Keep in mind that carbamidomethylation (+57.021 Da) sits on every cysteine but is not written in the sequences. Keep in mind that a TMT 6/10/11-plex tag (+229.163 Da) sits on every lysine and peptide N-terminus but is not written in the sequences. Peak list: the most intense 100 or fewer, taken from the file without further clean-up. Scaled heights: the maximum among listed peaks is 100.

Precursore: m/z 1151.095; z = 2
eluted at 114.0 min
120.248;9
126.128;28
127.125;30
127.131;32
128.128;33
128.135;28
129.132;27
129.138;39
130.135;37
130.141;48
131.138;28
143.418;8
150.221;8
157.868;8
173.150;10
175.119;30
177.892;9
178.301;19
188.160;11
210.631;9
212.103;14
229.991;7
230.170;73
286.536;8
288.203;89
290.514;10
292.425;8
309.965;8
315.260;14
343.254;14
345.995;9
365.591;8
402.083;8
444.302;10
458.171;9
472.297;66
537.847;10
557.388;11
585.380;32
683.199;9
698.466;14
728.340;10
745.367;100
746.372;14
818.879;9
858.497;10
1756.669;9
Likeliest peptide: IELLCQDQVLDPNMDLR, 0.99
Monoisotopic mass: 2300.1707 Da | Explained intensity: 81% | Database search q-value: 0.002 | Protein: WD repeat-containing protein 48 (Wdr48, Q8BH57) | Organism: Mus musculus | Precursor neutral mass: 2300.175 Da | Order not shown by the fragments: Q6-D11, P12-D15
Ion assignments:
* 745.37 = y6
* 288.20 = y2
* 230.17 = intact tag
* 472.30 = b2
* 130.14 = tag reporter
* 129.14 = tag reporter
* 130.14 = tag reporter
* 128.13 = tag reporter
* 127.13 = tag reporter
* 585.38 = b3
* 175.12 = y1
* 127.13 = tag reporter
* 131.14 = tag reporter
* 126.13 = tag reporter
* 128.14 = tag reporter
* 129.13 = tag reporter
* 746.37 = y6 isotope
* 212.10 = internal-PN
* 343.25 = b1
* 315.26 = a1
* 698.47 = b4
* 557.39 = a3
* 728.34 = y6-NH3
* 444.30 = a2
* 858.50 = b5
* 458.17 = internal-DPNM

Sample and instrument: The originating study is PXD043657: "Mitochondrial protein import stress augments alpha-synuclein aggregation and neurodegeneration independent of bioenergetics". The sample was prepared from Mus musculus. Sample details: material: spinal cord, Triton X-100 insoluble fraction; extract: 0.5% Triton X-100 insoluble fraction. The peptides result from digestion with trypsin. The experiment used Orbitrap Fusion Lumos as its mass spectrometer.